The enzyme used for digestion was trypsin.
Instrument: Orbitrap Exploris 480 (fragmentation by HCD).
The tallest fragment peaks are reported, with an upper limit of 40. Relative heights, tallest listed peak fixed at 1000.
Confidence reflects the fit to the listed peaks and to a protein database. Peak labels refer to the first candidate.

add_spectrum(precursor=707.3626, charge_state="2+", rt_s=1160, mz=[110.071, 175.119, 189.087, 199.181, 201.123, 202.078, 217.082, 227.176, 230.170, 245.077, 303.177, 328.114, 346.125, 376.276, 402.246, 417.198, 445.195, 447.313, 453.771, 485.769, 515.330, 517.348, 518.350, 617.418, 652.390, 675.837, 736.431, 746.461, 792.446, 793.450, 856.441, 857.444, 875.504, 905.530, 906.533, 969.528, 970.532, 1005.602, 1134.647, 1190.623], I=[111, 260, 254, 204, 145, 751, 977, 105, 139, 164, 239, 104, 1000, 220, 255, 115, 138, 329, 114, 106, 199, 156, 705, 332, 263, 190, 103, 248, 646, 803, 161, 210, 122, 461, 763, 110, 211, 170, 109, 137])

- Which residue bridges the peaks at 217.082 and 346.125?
  Between the peaks lies a gap of 129.043, matching glutamate (E), for which the residue mass is 129.043.

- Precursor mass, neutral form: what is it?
  That works out to 1412.711 Da: (m/z − 1.00728) × 2.

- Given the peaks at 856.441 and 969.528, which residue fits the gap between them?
  The interval measures 113.087 and matches leucine or isoleucine (L/I), residue mass 113.084.

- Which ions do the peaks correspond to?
  immonium H (110.071), y1 (175.119), a2 (189.087), b2 (217.082), y3 (303.177), b3-H2O (328.114), b3 (346.125), y4 (402.246), a4 (417.198), b4 (445.195), y5 (515.330), y6 (652.390), y8-CH4SO (792.446), y8 (856.441), y9-CH4SO (905.530), y9 (969.528)

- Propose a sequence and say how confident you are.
  TDEVLGM(+15.99)HIVGAR
Confidence: confident, 99%
Other candidates: none found